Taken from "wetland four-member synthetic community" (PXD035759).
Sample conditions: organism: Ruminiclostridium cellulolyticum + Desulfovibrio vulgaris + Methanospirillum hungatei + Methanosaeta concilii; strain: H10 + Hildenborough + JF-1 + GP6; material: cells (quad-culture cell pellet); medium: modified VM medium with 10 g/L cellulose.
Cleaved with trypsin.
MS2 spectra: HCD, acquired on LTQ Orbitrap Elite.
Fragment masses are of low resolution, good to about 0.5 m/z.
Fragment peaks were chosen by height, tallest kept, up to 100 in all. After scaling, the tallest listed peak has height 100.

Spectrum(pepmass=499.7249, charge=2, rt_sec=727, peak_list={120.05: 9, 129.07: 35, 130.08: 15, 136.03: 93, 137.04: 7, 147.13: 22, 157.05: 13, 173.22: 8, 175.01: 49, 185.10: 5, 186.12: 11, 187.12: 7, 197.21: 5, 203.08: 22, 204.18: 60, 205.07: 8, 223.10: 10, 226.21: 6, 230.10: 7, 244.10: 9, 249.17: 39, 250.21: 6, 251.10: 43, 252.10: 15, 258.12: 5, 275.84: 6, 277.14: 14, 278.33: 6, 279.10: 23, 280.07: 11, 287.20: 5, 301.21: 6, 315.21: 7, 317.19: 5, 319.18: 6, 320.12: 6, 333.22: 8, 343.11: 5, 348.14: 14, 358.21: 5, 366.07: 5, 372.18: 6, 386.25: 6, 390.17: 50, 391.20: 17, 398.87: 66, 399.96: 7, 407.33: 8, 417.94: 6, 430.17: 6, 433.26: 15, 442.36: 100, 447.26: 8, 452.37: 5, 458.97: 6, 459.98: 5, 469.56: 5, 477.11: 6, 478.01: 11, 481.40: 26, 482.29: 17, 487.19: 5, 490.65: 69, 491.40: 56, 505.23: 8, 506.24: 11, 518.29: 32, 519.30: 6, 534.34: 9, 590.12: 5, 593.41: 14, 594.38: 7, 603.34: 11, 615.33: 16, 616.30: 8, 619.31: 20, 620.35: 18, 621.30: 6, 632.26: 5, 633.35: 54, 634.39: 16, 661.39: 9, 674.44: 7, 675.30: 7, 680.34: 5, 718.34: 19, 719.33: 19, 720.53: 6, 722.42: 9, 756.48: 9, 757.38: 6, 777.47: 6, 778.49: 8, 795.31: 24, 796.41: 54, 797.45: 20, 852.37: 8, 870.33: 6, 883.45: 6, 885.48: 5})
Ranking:
* DSYDKGEGK (confident, 99%)
Molecular formula: C41H63N11O18 | Error: -0.0 ppm | Share of listed intensity explained: 54% | Bond coverage: 8 of 8 | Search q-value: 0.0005 | Protein: Small ribosomal subunit protein bS18 (rpsR, B8I3W8) | Residues: 14-22 | Neutral mass: 997.435 Da | Order not shown by the fragments: none
Peak annotations: 442.36 y8²⁺, 136.03 imm. Y, 490.65 parent-H2O²⁺, 398.87 y7²⁺, 204.18 y2, 633.35 y6, 796.41 y7, 390.17 y4, 175.01 a2, 129.07 y1-H2O, 518.29 y5, 795.31 b7, 203.08 b2, 147.13 y1, 797.45 y7 M+1, 391.20 y4 M+1, 634.39 y6 M+1, 615.33 y6-H2O, 348.14 b3-H2O, 186.12 y2-H2O, 852.37 b8, 333.22 y3, 315.21 y3-H2O, 883.45 y8, 519.30 y5 M+1, 372.18 y4-H2O, 366.07 b3, 317.19 y6²⁺, 185.10 b2-H2O